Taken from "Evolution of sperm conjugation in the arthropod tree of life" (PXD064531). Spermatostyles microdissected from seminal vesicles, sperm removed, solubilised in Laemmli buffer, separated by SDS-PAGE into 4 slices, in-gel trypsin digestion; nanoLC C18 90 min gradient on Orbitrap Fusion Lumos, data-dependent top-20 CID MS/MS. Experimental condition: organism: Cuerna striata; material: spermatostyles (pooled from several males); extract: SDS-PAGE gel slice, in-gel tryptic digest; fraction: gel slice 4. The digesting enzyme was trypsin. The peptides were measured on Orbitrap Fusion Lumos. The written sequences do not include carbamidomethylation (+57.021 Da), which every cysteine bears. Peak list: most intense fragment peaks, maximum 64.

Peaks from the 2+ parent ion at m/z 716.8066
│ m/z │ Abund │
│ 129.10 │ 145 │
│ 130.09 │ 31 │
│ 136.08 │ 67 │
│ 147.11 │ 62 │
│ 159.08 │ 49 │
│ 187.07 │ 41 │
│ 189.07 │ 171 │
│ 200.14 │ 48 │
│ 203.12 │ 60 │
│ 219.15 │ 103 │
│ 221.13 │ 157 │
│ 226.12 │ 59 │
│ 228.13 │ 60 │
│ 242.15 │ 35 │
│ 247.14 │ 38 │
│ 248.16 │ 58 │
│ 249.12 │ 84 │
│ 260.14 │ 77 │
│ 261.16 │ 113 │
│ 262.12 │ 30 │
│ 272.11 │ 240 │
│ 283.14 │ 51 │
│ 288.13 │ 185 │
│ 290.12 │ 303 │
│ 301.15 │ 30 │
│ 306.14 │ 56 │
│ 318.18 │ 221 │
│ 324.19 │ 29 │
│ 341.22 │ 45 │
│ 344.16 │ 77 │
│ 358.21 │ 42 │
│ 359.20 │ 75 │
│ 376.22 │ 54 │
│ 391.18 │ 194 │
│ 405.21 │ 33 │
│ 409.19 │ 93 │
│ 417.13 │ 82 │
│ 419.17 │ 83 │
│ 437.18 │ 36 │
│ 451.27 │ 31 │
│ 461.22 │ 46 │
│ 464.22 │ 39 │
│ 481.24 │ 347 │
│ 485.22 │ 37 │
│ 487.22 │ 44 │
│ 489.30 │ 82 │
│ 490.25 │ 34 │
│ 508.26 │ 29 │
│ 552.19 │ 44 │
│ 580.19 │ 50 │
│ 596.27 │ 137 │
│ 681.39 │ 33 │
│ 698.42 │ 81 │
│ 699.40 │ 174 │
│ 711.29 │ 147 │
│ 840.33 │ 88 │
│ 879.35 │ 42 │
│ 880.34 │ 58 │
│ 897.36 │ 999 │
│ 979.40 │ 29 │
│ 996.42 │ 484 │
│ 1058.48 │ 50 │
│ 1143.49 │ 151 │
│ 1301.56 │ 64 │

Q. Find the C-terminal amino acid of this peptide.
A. Lysine (K)

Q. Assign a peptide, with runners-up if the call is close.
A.
- MGTFVGEDDYGNK (0.99)

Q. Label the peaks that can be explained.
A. 129.10 y1-H2O, 130.09 y1-NH3, 136.08 immonium Y, 147.11 y1, 159.08 internal-GT, 187.07 internal-GE, 189.07 b2, 219.15 internal-FV-CO, 221.13 internal-TF-CO, 247.14 internal-FV, 249.12 internal-TF, 261.16 y2, 262.12 a3, 272.11 b3-H2O, 288.13 internal-GTF-H2O, 290.12 b3, 301.15 y3-NH3, 306.14 internal-GTF, 318.18 y3, 405.21 internal-GTFV, 409.19 a4, 417.13 internal-GEDD, 419.17 b4-H2O, 437.18 b4, 464.22 y4-NH3, 481.24 y4, 596.27 y5, 711.29 y6, 840.33 y7, 879.35 y8-H2O, 880.34 y8-NH3, 897.36 y8, 979.40 y9-NH3, 996.42 y9, 1143.49 y10, 1301.56 y12

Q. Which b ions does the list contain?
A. b2, b3 and b4.

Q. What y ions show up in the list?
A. y1, y2, y3, y4, y5, y6, y7, y8, y9, y10 and y12.

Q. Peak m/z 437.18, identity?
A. m/z 437.18 is due to b4, that is, the first 4 residues (MGTF), charge 1+.